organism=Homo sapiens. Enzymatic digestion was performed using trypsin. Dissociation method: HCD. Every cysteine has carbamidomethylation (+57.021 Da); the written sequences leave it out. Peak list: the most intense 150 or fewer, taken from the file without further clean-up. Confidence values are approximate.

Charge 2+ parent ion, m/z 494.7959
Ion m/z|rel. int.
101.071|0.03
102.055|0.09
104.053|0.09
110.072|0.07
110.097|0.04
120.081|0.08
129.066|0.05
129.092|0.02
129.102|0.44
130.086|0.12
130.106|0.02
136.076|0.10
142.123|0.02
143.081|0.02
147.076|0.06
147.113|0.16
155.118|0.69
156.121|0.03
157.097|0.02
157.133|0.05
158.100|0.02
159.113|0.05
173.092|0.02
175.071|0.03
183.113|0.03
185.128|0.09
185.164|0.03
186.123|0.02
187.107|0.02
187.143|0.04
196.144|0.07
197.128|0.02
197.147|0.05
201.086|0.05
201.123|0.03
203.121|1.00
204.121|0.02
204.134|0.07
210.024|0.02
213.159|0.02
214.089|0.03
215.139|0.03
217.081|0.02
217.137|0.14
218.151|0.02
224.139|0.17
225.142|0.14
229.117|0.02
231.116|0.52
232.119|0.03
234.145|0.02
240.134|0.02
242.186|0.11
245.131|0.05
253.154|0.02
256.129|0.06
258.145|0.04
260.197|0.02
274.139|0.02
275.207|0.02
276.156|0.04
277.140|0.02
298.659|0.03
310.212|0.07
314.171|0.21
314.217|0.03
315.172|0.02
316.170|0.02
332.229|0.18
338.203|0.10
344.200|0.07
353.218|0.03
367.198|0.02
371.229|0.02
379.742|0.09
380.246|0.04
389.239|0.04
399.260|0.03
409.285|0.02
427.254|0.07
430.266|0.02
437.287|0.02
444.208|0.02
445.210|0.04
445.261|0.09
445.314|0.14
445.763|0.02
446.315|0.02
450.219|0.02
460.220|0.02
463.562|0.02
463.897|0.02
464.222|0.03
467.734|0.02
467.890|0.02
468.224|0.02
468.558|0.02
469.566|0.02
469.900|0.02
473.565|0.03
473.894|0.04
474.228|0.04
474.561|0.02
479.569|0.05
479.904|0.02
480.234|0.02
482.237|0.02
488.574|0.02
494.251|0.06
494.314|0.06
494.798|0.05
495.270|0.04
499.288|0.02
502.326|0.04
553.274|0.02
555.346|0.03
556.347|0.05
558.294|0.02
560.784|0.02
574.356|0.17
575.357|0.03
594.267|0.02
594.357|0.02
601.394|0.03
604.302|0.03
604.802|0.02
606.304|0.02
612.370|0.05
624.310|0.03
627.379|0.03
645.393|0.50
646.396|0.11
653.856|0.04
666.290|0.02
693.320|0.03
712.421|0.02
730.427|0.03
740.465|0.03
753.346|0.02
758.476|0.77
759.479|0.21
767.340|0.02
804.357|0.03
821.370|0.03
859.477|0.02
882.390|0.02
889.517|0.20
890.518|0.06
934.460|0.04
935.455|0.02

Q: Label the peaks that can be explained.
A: {"102.055": "imm E", "104.053": "imm M", "129.102": "y1-H2O", "130.086": "y1-NH3", "130.106": "y1-H2O iso1", "147.113": "y1", "157.133": "internal LA-CO", "173.092": "internal AE-CO", "185.128": "internal LA", "186.123": "y2-H2O", "187.107": "y2-NH3", "201.086": "internal AE", "203.121": "a2", "204.134": "y2", "217.137": "internal ML-CO", "231.116": "b2", "232.119": "b2 iso1", "242.186": "internal LK", "245.131": "internal ML", "314.171": "internal LAE", "314.217": "y3-H2O", "315.172": "internal LAE iso1", "316.170": "internal MLA", "332.229": "y3", "344.200": "b3", "371.229": "y7-NH3²⁺", "379.742": "y7²⁺", "380.246": "y7²⁺ iso1", "427.254": "internal LAEL", "445.210": "internal MLAE", "445.261": "y8²⁺", "445.314": "y4", "445.763": "y8²⁺ iso1", "446.315": "y4 iso1", "494.798": "p²⁺", "556.347": "y5-H2O", "574.356": "y5", "575.357": "y5 iso1", "627.379": "y6-H2O", "645.393": "y6", "646.396": "y6 iso1", "740.465": "y7-H2O", "758.476": "y7", "759.479": "y7 iso1", "889.517": "y8", "890.518": "y8 iso1"}

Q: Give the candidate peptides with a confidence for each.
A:
1. VMLAELKGK (firm, 99%)

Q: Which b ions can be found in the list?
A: b2 and b3.

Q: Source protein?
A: Protein kinase C epsilon type (PRKCE, Q02156), residues 422 to 430.

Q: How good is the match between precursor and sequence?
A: theoretical_mz=494.7966; error=-1.5 ppm.